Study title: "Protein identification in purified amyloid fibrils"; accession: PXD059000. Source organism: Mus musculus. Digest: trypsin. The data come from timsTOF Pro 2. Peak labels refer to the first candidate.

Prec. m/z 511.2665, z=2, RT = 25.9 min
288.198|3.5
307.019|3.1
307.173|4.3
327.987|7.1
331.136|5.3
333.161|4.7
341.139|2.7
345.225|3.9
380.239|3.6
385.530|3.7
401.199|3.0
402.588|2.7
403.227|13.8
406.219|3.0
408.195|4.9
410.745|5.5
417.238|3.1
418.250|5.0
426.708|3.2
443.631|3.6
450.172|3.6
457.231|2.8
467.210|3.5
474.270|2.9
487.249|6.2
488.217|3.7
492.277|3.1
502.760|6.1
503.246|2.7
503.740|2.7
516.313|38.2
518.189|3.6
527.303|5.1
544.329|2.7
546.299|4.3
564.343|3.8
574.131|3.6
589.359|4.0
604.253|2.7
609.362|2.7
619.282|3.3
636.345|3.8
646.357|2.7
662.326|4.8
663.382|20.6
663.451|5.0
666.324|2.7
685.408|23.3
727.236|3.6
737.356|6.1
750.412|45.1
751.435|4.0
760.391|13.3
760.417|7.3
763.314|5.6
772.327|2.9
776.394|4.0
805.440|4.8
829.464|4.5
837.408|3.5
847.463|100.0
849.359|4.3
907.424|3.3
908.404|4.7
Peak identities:
y3: 417.238
b5-H2O: 488.217
p-NH3^2: 502.760
y4: 516.313
y5-NH3: 646.357
y5: 663.382
y6: 750.412
y7-H2O: 829.464
y7: 847.463
Sequence: SSPSFVIER (0.99)
Mods: none; Elemental formula: C45H72N12O15; Cleavages seen: 5 of 8; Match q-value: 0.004; Species: Mus musculus; Neutral mass: 1020.518 Da; Order not fixed by the main ion series: I7-R9